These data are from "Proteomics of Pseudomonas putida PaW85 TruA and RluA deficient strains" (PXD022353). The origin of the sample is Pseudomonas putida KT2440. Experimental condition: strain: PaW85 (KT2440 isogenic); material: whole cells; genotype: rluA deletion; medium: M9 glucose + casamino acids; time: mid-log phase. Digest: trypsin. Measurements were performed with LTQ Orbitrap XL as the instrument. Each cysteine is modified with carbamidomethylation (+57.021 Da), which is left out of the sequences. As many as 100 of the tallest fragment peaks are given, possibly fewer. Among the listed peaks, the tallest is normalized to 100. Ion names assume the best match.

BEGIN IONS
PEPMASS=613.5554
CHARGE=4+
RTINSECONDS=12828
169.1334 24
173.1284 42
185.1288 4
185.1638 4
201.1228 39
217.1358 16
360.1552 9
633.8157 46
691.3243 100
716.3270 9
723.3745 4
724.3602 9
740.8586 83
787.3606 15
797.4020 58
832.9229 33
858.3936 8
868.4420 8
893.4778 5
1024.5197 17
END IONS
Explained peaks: 633.8157 -> y11++, 691.3243 -> y12++ +D, 740.8586 -> y13++ +V, 797.4020 -> y14++ +L, 832.9229 -> y15++ +A, 868.4420 -> y16++ +A, 360.1552 -> b3+ +LMD, 716.3270 -> b6+ +LDQ, 787.3606 -> b7+ +A, 858.3936 -> b8+ +A, 201.1228 -> y2-NH3+, 217.1358 -> a2+, 185.1288 -> internal AL
Ranking:
  LMDLDQAALVDAFDRYTGTHAK [high]
Modified residues: none; Molecular formula: C107H167N29O35S; Theoretical neutral mass: 2450.1900 Da; Error: +1.0 ppm; Explained intensity: 80%; Backbone bonds with an ion: 7 of 21; Neutral mass: 2450.192 Da; Order not fixed by the main ion series: L1-D3, L4-Q6, A12-K22